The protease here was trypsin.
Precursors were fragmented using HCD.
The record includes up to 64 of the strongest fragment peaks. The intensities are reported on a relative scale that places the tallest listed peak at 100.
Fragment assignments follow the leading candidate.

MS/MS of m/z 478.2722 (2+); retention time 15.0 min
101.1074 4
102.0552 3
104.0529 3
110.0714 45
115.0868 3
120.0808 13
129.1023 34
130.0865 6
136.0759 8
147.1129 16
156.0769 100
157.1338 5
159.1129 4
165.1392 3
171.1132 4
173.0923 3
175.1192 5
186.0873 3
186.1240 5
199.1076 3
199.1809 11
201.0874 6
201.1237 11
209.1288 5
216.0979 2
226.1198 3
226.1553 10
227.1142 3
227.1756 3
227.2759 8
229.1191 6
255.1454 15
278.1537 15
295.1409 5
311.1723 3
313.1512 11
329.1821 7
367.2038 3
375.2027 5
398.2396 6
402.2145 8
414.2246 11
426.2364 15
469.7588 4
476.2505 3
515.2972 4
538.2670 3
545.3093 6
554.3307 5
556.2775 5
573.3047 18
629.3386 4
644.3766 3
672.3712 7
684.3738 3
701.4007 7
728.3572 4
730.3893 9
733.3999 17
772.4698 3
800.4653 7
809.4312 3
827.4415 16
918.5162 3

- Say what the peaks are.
  101.1074 a(1) | 110.0714 Imm-H | 120.0808 Imm-F | 156.0769 y(1) | 171.1132 int. PT-CO | 199.1076 int. PT | 209.1288 b(2)-NH3 | 216.0979 int. TN | 226.1553 b(2) | 255.1454 y(2) | 295.1409 int. PTN-H2O | 311.1723 int. TNL-H2O | 313.1512 int. PTN | 329.1821 int. TNL | 375.2027 int. NLF | 402.2145 y(3) | 414.2246 y(7)++ | 426.2364 int. PTNL | 469.7588 precursor-NH3++ | 476.2505 int. TNLF | 515.2972 y(4) | 554.3307 b(5) | 573.3047 int. PTNLF | 629.3386 y(5) | 672.3712 int. PTNLFV | 684.3738 b(6)-NH3 | 701.4007 b(6) | 730.3893 y(6) | 772.4698 a(7) | 800.4653 b(7) | 809.4312 y(7)-H2O | 827.4415 y(7)

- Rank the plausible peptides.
  KPTNLFVH
Certainty: 0.99